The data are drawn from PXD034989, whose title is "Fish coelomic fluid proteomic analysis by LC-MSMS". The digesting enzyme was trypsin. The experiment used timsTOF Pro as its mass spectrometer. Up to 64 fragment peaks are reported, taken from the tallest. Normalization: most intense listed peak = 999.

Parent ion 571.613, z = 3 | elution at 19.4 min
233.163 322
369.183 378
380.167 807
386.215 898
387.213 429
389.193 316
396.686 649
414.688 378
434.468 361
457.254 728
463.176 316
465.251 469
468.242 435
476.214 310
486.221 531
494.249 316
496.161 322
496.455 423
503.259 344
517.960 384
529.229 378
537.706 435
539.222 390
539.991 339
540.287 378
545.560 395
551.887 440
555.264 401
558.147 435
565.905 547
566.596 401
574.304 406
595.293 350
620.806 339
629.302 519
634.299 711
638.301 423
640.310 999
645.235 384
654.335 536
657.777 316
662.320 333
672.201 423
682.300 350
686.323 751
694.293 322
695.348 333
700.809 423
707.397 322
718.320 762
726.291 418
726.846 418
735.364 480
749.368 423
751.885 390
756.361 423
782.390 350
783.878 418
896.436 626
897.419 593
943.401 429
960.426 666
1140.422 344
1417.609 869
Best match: FINQHINQNM(ox)APNR
Certainty: 99%
Elemental formula: C72H113N25O22S
Calculated mass: 1711.8213 Da
Backbone bonds with an ion: 7 of 13
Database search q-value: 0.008
Source protein: Ribonuclease A-domain domain-containing protein (A0A8C9YYJ8)
Identified fragments: 233.163 a2, 369.183 y3-NH3, 380.167 internal-NQH, 386.215 y3, 457.254 y4, 503.259 b4, 540.287 y5-CH4SO, 640.310 b5, 718.320 y6, 726.846 y12++, 782.390 y7-CH4SO, 896.436 y8-CH4SO, 943.401 y8-NH3, 960.426 y8